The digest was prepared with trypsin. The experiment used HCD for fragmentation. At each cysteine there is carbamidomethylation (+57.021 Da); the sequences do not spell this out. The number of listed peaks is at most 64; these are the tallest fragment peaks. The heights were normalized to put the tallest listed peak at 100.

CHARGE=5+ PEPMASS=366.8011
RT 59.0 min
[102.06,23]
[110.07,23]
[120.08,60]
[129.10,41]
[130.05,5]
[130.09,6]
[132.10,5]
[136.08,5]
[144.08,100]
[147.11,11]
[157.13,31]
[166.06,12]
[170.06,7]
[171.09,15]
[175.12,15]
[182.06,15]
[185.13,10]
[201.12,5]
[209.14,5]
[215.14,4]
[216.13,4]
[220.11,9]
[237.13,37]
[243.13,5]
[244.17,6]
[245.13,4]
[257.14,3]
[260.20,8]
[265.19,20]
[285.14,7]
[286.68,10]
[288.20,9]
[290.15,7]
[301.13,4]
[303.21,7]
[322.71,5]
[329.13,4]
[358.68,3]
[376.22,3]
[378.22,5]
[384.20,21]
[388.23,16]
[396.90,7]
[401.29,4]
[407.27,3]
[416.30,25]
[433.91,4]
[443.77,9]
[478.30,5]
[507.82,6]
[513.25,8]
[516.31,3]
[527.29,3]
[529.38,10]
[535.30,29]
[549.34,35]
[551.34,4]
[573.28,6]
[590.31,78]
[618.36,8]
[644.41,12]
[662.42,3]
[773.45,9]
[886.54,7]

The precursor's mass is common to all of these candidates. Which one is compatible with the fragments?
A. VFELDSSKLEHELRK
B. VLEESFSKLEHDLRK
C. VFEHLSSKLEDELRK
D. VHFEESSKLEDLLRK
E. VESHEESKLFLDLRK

Answer: D (VHFEESSKLEDLLRK).

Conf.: near certain
Explained peaks: {"Imm-E": 102.06, "Imm-H": 110.07, "Imm-F": 120.08, "y1-H2O": 129.10, "y1-NH3": 130.09, "y1": 147.11, "a2": 209.14, "b2": 237.13, "y4^2+": 265.19, "y2": 303.21, "y5^2+": 322.71, "y6-H2O^2+": 378.22, "b3": 384.20, "y10^3+": 396.90, "y3": 416.30, "y7^2+": 443.77, "y8^2+": 507.82, "b4": 513.25, "y4": 529.38, "y9^2+": 551.34, "y5": 644.41, "y6": 773.45, "y7": 886.54}